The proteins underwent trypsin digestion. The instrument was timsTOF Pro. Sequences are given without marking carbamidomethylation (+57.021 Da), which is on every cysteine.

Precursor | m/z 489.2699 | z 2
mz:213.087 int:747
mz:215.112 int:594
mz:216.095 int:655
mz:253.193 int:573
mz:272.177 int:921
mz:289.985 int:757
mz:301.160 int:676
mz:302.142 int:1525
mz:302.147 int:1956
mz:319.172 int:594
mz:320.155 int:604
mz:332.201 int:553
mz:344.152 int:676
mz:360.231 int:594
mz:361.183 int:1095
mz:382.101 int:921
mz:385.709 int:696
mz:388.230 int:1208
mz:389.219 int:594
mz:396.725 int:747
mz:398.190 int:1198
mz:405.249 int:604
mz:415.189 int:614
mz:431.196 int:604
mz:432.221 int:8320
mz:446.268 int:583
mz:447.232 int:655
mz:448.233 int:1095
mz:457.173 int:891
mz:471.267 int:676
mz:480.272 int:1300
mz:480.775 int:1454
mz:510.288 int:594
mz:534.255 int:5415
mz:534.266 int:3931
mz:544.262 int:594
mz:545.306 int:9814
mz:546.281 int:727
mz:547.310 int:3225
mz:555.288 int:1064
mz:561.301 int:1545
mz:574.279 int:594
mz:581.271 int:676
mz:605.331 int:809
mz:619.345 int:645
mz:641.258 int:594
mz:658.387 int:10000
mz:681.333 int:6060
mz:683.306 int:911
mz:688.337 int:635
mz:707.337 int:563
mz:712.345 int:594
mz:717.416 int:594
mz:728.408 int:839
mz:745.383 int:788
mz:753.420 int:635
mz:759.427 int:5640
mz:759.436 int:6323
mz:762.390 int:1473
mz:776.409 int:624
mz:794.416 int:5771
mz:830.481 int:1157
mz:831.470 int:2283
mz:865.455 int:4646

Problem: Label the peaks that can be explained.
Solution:
m/z 215.112: y2-NH3
m/z 302.147: b3-H2O
m/z 320.155: b3
m/z 344.152: y3-NH3
m/z 361.183: y3
m/z 415.189: y4-NH3
m/z 432.221: y4
m/z 480.272: precursor-H2O++
m/z 480.775: precursor-H2O++ isotope
m/z 545.306: y5
m/z 658.387: y6
m/z 728.408: b7-H2O
m/z 759.436: y7
m/z 830.481: y8

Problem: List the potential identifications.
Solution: FATLIAEGR
Assignment confidence: 90%
Likely interfering peptide: IALFSQSGR, charge 2, m/z 489.77; its peaks: y3 319.172, y4 447.232, y5 534.266, y6 681.333, y7 794.416, y8 865.455